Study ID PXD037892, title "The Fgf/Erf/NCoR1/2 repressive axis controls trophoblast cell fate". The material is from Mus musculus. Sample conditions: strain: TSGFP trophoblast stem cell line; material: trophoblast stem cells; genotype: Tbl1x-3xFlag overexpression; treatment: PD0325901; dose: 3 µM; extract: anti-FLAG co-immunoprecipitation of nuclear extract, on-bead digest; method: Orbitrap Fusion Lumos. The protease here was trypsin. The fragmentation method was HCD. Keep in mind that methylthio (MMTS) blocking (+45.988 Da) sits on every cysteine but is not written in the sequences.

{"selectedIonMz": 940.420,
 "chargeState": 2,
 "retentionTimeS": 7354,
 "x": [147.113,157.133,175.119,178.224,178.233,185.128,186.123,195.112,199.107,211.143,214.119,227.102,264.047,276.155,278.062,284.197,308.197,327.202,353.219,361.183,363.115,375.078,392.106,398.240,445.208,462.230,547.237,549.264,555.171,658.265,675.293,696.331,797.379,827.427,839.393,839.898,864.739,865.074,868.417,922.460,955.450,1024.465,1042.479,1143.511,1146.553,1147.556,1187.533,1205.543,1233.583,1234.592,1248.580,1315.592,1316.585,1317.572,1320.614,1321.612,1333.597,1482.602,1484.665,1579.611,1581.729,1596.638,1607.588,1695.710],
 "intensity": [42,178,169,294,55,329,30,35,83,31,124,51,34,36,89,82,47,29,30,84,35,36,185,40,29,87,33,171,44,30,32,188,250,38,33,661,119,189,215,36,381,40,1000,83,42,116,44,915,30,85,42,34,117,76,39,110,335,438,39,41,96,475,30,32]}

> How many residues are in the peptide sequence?
It contains 17 residues.

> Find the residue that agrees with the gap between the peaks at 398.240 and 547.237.
Peak-to-peak difference 148.997; matches cysteine (C) with methylthio (MMTS) blocking, residue mass 148.997.

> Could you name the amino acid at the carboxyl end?
Arginine [R].

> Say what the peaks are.
y1+	175.119
y3+	361.183
y4+	462.230
y5+	549.264
y6+	696.331
y7+	797.379
y8+	868.417
y9+	955.450
y10+	1042.479
y11+	1205.543
y12+	1333.597
y13+	1482.602
y14+	1596.638
y15+	1695.710
b2+	185.128
b3+	284.197
b4+	398.240
b5+	547.237
b6+	675.293
y4-NH3+	445.208
y10-H2O+	1024.465
y11-H2O+	1187.533
y12-H2O+	1315.592
y12-NH3+	1316.585
y14-NH3+	1579.611
b6-NH3+	658.265
a2+	157.133
VN-CO internal	186.123
VN internal	214.119
NC internal	264.047
CQ internal	278.062
LVN internal	327.202
VNC internal	363.115
NCQ internal	392.106
NCQY internal	555.171

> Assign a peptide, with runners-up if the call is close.
ALVNCQYSSATFSTGER (almost certain)

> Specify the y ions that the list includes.
y1, y3, y4, y5, y6, y7, y8, y9, y10, y11, y12, y13, y14 and y15.

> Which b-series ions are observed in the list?
b2, b3, b4, b5 and b6.

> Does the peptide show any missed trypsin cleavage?
No site was missed.